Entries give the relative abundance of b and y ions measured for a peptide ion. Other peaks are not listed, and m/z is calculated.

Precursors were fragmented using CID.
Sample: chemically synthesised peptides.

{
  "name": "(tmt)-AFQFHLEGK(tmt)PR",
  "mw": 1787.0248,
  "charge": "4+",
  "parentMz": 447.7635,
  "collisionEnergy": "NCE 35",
  "peakList": [[175.119, 10, "y1"], [272.172, 20, "y2"], [301.207, 80, "b1"], [343.729, 280, "y4 2+"], [408.250, 20, "y5 2+"], [430.734, 260, "b5 2+"], [464.793, 1000, "y6 2+"], [487.276, 70, "b6 2+"], [506.294, 230, "b9 3+"], [533.322, 530, "y7 2+"], [538.645, 50, "b10 3+"], [551.798, 40, "b7 2+"], [576.334, 300, "b3"], [580.309, 10, "b8 2+"], [606.856, 160, "y8 2+"], [670.885, 20, "y9 2+"], [686.451, 10, "y4"], [723.403, 300, "b4"], [744.420, 10, "y10 2+"], [815.494, 10, "y5"]]
}

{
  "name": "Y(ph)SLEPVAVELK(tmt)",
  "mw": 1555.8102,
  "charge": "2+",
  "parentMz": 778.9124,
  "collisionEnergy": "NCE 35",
  "peakList": [[331.069, 40, "b2"], [376.276, 330, "y1"], [444.153, 60, "b3"], [489.360, 190, "y2"], [492.818, 220, "y7 2+"], [557.339, 40, "y8 2+"], [573.196, 250, "b4"], [613.882, 20, "y9 2+"], [618.402, 420, "y3"], [657.398, 20, "y10 2+"], [670.248, 30, "b5"], [717.471, 530, "y4"], [769.317, 500, "b6"], [788.508, 230, "y5"], [840.354, 170, "b7"], [887.576, 20, "y6"], [939.422, 300, "b8"], [984.629, 1000, "y7"], [1068.465, 100, "b9"], [1113.672, 60, "y8"], [1181.549, 120, "b10"]]
}

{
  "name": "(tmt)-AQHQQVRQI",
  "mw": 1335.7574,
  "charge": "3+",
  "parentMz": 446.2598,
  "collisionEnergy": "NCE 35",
  "peakList": [[260.160, 20, "y2"], [283.666, 296, "b3 2+"], [301.207, 61, "b1"], [322.198, 10, "y5 2+"], [347.695, 888, "b4 2+"], [386.227, 143, "y6 2+"], [411.725, 439, "b5 2+"], [416.262, 296, "y3"], [429.266, 674, "b2"], [454.757, 51, "y7 2+"], [461.259, 82, "b6 2+"], [515.330, 429, "y4"], [518.786, 31, "y8 2+"], [539.309, 235, "b7 2+"], [566.325, 1000, "b3"], [603.339, 184, "b8 2+"], [643.389, 847, "y5"], [694.383, 41, "b4"], [771.447, 306, "y6"]]
}

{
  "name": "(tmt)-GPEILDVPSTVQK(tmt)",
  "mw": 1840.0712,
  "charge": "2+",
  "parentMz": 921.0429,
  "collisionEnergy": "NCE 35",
  "peakList": [[287.192, 34, "b1"], [376.276, 91, "y1"], [504.334, 114, "y2"], [513.287, 261, "b3"], [603.403, 45, "y3"], [626.371, 159, "b4"], [704.450, 45, "y4"], [739.455, 125, "b5"], [791.482, 45, "y5"], [854.482, 1000, "b6"], [888.535, 614, "y6"], [953.551, 284, "b7"], [987.604, 489, "y7"], [1102.631, 114, "y8"], [1215.715, 80, "y9"], [1328.799, 34, "y10"], [1337.751, 23, "b11"], [1465.810, 11, "b12"]]
}